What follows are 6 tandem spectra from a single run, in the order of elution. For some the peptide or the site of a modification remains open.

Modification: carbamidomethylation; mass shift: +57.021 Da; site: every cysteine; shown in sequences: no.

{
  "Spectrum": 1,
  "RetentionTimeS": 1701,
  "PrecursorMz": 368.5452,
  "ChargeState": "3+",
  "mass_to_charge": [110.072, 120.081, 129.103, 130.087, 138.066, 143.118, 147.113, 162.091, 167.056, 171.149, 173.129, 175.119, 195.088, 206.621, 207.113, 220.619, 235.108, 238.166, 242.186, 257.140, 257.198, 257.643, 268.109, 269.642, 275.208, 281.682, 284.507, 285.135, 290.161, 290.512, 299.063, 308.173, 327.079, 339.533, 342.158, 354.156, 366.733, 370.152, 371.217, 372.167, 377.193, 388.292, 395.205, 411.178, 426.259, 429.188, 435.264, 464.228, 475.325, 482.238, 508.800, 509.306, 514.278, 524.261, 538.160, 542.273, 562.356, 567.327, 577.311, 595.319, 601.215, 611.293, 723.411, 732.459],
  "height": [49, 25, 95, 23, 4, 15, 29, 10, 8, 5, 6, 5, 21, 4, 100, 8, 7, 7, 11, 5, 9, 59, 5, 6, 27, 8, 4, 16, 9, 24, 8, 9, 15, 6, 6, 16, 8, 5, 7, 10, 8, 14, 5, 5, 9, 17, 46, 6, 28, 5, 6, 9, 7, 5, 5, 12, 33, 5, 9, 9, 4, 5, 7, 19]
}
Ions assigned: 147.113 = y1, 275.208 = y2, 388.292 = y3, 475.325 = y4, 238.166 = y4²⁺, 562.356 = y5, 281.682 = y5²⁺, 732.459 = y7, 366.733 = y7²⁺, 435.264 = y8²⁺, 290.512 = y8³⁺, 508.800 = y9²⁺, 339.533 = y9³⁺, 235.108 = b2, 372.167 = b3, 429.188 = b4, 542.273 = b5, 129.103 = y1-H2O, 130.087 = y1-NH3, 257.198 = y2-H2O, 426.259 = y8-H2O²⁺, 354.156 = b3-H2O, 411.178 = b4-H2O, 524.261 = b5-H2O, 611.293 = b6-H2O, 207.113 = a2, 514.278 = a5, 195.088 = int(HG), 242.186 = int(LK), 257.140 = int(FH-CO), 285.135 = int(FH), 308.173 = int(HGL), 342.158 = int(FHG), 395.205 = int(HGLS), 110.072 = Imm-H, 120.081 = Imm-F
What it could be: {"SFHGLSSLKK": "high"}
Modifications: none
Molecular formula: C50H82N14O14
Error: +0.3 ppm
Order not fixed by the main ion series: none

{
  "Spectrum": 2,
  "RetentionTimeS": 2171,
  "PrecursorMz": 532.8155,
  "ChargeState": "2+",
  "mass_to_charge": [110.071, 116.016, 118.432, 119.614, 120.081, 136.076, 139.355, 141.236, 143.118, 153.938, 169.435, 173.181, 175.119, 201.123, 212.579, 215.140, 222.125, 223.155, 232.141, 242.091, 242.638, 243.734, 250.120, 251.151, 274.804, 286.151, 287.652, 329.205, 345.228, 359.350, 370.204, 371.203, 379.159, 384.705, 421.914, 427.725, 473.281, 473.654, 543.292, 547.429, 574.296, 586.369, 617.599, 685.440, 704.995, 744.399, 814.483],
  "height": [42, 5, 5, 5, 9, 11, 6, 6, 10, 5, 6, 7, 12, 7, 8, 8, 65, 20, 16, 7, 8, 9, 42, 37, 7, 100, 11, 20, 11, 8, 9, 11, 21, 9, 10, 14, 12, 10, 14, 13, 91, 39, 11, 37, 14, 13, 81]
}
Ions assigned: 175.119 = y1, 232.141 = y2, 345.228 = y3, 473.281 = y4, 586.369 = y5, 685.440 = y6, 814.483 = y7, 251.151 = b2, 223.155 = a2, 110.071 = Imm-H
What it could be: {"HLEVLQLGR": "high"}
Modifications: none
Molecular formula: C47H81N15O13
Error: +2.5 ppm
Order not fixed by the main ion series: H1-L2

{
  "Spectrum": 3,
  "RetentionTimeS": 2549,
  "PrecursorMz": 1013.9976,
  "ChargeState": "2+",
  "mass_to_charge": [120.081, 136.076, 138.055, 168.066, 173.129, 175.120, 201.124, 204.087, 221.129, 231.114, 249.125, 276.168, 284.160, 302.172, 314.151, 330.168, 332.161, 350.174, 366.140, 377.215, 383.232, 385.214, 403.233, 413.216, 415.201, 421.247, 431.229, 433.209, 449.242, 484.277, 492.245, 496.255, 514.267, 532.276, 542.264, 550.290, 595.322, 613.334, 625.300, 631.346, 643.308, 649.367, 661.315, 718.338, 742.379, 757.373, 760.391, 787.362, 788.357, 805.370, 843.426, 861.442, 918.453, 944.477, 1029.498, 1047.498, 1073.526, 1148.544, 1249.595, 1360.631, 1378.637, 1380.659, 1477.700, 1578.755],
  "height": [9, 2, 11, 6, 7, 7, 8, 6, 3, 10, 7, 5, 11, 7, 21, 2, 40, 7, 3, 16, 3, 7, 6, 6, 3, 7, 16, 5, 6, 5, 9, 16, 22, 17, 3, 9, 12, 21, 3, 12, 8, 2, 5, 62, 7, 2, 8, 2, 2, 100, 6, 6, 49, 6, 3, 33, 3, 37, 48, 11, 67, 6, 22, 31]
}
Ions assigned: 175.120 = y1, 276.168 = y2, 377.215 = y3, 492.245 = y4, 718.338 = y6, 805.370 = y7, 918.453 = y8, 1047.498 = y9, 1148.544 = y10, 1249.595 = y11, 625.300 = y11²⁺, 1378.637 = y12, 1477.700 = y13, 1578.755 = y14, 249.125 = b2, 350.174 = b3, 449.242 = b4, 550.290 = b5, 649.367 = b6, 787.362 = y7-H2O, 1029.498 = y9-H2O, 1360.631 = y12-H2O, 231.114 = b2-H2O, 332.161 = b3-H2O, 431.229 = b4-H2O, 532.276 = b5-H2O, 631.346 = b6-H2O, 760.391 = b7-H2O, 861.442 = b8-H2O, 221.129 = a2, 421.247 = a4, 173.129 = int(TV-CO), 201.124 = int(TV), 284.160 = int(TTV-H2O), 302.172 = int(TTV), 330.168 = int(TVE), 120.081 = Imm-F
What it could be: {"FTTVTVETTEISPEDTTR": "high"}
Modifications: none
Molecular formula: C86H139N21O35
Error: +3.2 ppm
Order not fixed by the main ion series: F1-T2, P13-E14

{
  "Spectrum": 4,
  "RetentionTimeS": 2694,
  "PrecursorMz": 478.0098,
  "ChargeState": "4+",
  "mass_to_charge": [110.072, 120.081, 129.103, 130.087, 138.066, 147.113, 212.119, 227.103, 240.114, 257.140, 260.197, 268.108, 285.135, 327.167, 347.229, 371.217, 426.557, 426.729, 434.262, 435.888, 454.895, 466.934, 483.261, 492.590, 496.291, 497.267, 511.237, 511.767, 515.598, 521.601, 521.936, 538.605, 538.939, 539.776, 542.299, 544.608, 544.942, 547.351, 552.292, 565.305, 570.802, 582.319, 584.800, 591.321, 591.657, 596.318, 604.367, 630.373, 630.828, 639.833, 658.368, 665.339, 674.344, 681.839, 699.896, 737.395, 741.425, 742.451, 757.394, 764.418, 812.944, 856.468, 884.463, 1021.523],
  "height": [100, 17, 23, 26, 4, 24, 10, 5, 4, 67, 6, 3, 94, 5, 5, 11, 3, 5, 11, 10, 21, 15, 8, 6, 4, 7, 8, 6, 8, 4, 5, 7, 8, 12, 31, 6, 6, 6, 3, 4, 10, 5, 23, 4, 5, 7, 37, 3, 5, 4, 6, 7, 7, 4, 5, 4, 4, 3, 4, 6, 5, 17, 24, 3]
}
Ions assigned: 147.113 = y1, 260.197 = y2, 347.229 = y3, 434.262 = y4, 547.351 = y5, 604.367 = y6, 741.425 = y7, 371.217 = y7²⁺, 565.305 = y11²⁺, 699.896 = y13²⁺, 466.934 = y13³⁺, 764.418 = y14²⁺, 812.944 = y15²⁺, 542.299 = y15³⁺, 591.321 = y16³⁺, 285.135 = b2, 1021.523 = b9, 584.800 = b10²⁺, 435.888 = b11³⁺, 681.839 = b12²⁺, 454.895 = b12³⁺, 492.590 = b13³⁺, 521.601 = b14³⁺, 129.103 = y1-H2O, 130.087 = y1-NH3, 257.140 = a2, 227.103 = int(PE), 496.291 = int(PEIR), 110.072 = Imm-H, 120.081 = Imm-F, 521.936 = b14³⁺+i, 591.657 = y16³⁺+i
What it could be: {"HFPEIRPGSFHGLSSLK": "high"}
Modifications: none
Molecular formula: C88H133N25O23
Error: +5.0 ppm
Order not fixed by the main ion series: I5-R6, P7-S9

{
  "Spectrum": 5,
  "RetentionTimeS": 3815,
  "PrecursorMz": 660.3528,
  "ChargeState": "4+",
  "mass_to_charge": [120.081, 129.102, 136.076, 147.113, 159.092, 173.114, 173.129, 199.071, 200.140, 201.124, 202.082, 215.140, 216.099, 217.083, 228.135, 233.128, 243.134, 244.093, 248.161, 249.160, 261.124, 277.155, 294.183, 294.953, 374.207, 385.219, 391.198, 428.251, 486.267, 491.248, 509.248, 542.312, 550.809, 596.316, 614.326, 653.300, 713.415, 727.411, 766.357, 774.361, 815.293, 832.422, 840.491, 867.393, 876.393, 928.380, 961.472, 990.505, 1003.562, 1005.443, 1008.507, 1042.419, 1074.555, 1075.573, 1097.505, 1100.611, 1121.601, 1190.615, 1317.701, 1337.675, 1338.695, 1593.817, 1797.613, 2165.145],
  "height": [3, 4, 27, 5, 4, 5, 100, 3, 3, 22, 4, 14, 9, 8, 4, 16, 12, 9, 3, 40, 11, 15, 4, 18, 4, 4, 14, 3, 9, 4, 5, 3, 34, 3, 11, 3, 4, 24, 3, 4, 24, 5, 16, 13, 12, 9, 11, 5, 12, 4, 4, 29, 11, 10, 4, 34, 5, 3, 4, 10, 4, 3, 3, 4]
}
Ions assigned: 147.113 = y1, 248.161 = y2, 385.219 = y3, 486.267 = y4, 614.326 = y5, 727.411 = y6, 840.491 = y7, 1003.562 = y8, 1100.611 = y9, 550.809 = y9²⁺, 201.124 = b2, 129.102 = y1-H2O, 596.316 = y5-H2O, 173.129 = a2, 199.071 = int(SE-H2O), 202.082 = int(NS), 215.140 = int(TI), 217.083 = int(SE), 233.128 = int(PY-CO), 249.160 = int(YI-CO), 261.124 = int(PY), 277.155 = int(YI), 374.207 = int(PYI), 136.076 = Imm-Y
What it could be: {"SLGNSLHPTVTTISEPYIIQTHTK via the M+1 peak": "medium", "SLGN[Deamidated]SLHPTVTTISEPYIIQTHTK": "very low"}

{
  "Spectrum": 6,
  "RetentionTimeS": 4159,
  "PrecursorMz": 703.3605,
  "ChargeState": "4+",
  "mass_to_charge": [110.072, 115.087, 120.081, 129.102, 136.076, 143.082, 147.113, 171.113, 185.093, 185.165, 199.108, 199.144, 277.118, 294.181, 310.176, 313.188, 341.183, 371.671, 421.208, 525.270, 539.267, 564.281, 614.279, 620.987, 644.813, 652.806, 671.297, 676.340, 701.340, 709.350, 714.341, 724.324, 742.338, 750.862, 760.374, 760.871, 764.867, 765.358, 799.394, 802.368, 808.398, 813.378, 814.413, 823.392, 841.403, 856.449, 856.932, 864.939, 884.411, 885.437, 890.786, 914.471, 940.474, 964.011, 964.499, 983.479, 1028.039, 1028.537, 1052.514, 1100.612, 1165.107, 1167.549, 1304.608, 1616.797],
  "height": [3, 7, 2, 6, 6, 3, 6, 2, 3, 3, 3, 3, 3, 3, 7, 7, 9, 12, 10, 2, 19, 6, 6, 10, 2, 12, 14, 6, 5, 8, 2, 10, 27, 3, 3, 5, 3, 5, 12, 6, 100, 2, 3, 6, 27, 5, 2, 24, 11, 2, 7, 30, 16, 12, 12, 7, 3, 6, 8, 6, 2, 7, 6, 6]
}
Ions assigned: 147.113 = y1, 310.176 = y2, 525.270 = y4, 802.368 = y6, 1052.514 = y8, 1167.549 = y9, 1304.608 = y10, 652.806 = y10²⁺, 709.350 = y11²⁺, 808.398 = y13²⁺, 539.267 = y13³⁺, 864.939 = y14²⁺, 914.471 = y15²⁺, 964.011 = y16²⁺, 1028.039 = y18²⁺, 143.082 = b2, 813.378 = b10, 884.411 = b11, 983.479 = b12, 129.102 = y1-H2O, 671.297 = y5-NH3, 750.862 = y12-H2O²⁺, 799.394 = y13-H2O²⁺, 115.087 = a2, 171.113 = int(AV), 185.093 = int(PS), 199.108 = int(PT), 199.144 = int(VV), 341.183 = int(PSGV), 564.281 = int(PTIHD), 701.340 = int(PTIHDH), 110.072 = Imm-H, 136.076 = Imm-Y, 1028.537 = y18²⁺+i
What it could be: {"AAPSGVSGEGAVVLPTIHDHINYNTYK": "high"}
Modifications: none
Molecular formula: C125H192N34O40
Error: +3.3 ppm
Order not fixed by the main ion series: P3-E9, P15-T16, H20-I21, N22-Y23, N24-T25

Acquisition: Sample source (organism): Homo sapiens. Ion dissociation was performed by HCD.